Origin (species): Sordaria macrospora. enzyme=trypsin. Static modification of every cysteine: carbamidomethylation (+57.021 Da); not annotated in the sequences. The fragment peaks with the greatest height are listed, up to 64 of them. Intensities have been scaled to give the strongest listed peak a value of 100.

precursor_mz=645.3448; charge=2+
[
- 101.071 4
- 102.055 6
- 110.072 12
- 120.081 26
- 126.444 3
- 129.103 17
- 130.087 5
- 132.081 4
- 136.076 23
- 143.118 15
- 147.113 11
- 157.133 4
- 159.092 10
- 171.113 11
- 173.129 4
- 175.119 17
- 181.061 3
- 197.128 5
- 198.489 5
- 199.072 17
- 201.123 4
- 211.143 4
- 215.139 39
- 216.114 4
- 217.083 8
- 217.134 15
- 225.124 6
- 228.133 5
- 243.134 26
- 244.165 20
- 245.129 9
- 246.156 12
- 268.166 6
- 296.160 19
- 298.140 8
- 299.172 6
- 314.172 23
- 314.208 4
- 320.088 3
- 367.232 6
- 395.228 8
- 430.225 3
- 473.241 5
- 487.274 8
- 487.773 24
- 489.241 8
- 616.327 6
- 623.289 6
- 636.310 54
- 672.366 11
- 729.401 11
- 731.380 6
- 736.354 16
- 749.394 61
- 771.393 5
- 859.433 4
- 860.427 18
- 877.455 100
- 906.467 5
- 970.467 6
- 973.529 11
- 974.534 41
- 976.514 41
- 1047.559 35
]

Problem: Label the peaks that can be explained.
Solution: y1+ +R (175.119) | y2+ +A (246.156) | y4+ +NE (489.241) | y5+ +F (636.310) | y6+ +I (749.394) | y7+ +Q (877.455) | y8+ +V (976.514) | y9+ +A (1047.559) | b2+ +EL (243.134) | b3+ +A (314.172) | y6-H2O+ (731.380) | y7-NH3+ (860.427) | y7-H2O++ (430.225) | b2-H2O+ (225.124) | b3-H2O+ (296.160) | b4-H2O+ (395.228) | a1+ (102.055) | a2+ (215.139) | internal AV-CO (143.118) | internal AV (171.113) | internal VQ (228.133) | internal AVQ (299.172) | imm(Q) (101.071) | imm(F) (120.081)

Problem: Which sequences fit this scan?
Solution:
#1 ELAVQIFNEAR (99%)

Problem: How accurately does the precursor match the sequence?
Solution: m/z calculated: 645.3461. Resulting error: -1.9 ppm.

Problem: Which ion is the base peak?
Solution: The signal at m/z 877.455 is annotated y7+: the last 7 residues (QIFNEAR), charge 1+.